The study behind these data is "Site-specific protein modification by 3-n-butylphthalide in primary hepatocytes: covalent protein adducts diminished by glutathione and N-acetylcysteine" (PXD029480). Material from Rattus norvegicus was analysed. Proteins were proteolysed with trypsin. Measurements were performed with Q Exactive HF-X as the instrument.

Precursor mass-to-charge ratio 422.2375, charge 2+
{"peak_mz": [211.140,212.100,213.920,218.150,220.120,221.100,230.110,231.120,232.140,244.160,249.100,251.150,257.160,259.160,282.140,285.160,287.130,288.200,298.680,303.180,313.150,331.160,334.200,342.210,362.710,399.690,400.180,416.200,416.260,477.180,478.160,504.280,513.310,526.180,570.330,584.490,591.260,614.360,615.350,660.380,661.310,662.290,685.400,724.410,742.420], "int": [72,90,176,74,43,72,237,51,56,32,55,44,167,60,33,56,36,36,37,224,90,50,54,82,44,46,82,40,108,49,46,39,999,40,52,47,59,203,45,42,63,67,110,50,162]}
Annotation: 232.140 is y2, 303.180 is y3, 416.260 is y4, 513.310 is y5, 257.160 is y5^2+, 614.360 is y6, 685.400 is y7, 742.420 is y8, 230.110 is b3, 331.160 is b4, 298.680 is y6-18^2+, 334.200 is y7-18^2+, 724.410 is y8-18, 362.710 is y8-18^2+, 212.100 is b3-18, 313.150 is b4-18
Suggested sequence: TGATPIAGR
Match probability: 99%
Competing matches: none
Chemical formula: C35H62N12O12; Precursor mass error: -0.7 ppm; Bonds covered: 7 of 8; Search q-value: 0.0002; Peptide ends: one end was not made by the enzyme; Order not shown by the fragments: G8-R9